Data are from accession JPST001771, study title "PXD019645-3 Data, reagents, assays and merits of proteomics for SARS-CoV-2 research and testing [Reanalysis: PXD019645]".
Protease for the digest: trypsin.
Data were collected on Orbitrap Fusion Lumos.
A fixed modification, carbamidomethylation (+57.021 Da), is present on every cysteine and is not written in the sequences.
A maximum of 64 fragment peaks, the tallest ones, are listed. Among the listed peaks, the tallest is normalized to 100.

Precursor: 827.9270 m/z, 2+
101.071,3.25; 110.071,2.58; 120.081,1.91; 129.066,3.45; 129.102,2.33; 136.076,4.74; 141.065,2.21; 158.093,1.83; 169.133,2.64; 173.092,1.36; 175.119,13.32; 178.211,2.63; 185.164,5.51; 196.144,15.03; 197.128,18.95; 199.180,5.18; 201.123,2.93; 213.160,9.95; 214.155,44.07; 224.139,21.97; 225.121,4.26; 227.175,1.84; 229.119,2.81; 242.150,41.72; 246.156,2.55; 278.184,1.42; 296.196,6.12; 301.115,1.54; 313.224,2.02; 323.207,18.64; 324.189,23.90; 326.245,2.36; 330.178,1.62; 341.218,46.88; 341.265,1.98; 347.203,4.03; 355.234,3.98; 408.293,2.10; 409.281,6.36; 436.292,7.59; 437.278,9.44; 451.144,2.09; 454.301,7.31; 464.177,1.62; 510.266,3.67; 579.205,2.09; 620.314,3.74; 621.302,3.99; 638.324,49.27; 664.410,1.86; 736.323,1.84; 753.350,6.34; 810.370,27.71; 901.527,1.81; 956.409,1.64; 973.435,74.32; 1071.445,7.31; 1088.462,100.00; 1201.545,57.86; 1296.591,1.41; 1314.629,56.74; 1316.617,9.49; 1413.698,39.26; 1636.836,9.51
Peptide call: QLVLIDYGDQYTAR (fair, 80%); or QLVLLDYGDQYTAR (speculative, 20%)
These differ only by I and L, which have the same mass.
Matched peaks for the leading candidate:
- a1, 101.071
- immonium Y, 136.076
- y1-NH3, 158.093
- int(TA), 173.092
- y1, 175.119
- int(LV-CO), 185.164
- int(LI-CO), 199.180
- int(ID-CO), 201.123
- int(LV), 213.160
- a2, 214.155
- b2-H2O, 224.139
- b2-NH3, 225.121
- int(LI), 227.175
- int(ID), 229.119
- b2, 242.150
- y2, 246.156
- int(GDQ), 301.115
- a3, 313.224
- b3-H2O, 323.207
- b3-NH3, 324.189
- int(LVL), 326.245
- y3-NH3, 330.178
- b3, 341.218
- y3, 347.203
- b4-H2O, 436.292
- b4-NH3, 437.278
- int(DYGD), 451.144
- b4, 454.301
- int(YGDQ), 464.177
- y4, 510.266
- y5-H2O, 620.314
- y5-NH3, 621.302
- y5, 638.324
- y6-NH3, 736.323
- y6, 753.350
- y7, 810.370
- y8-NH3, 956.409
- y8, 973.435
- y9-NH3, 1071.445
- y9, 1088.462
- y10, 1201.545
- y11, 1314.629
- y12, 1413.698